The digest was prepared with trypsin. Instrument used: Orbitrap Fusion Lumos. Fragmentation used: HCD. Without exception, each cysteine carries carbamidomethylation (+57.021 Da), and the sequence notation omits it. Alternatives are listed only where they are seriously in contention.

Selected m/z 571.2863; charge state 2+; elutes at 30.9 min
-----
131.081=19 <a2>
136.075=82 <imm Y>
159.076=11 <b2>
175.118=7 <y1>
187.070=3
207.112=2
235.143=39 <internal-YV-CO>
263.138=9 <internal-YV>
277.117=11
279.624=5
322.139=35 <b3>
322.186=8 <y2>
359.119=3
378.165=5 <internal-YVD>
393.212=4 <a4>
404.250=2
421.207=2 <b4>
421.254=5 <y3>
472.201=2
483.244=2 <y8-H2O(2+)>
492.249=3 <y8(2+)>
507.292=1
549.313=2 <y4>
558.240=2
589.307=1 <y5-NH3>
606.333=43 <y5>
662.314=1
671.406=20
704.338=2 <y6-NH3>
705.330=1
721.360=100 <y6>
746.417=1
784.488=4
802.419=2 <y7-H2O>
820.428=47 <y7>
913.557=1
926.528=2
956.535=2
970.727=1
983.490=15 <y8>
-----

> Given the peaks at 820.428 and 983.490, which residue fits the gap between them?
The match is tyrosine (Y): gap 163.062, residue mass 163.063.

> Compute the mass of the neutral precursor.
In daltons, 1140.558, from (m/z − 1.00728) × 2.

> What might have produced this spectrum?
{"SAYVDGQVFR": "confident, 99%"}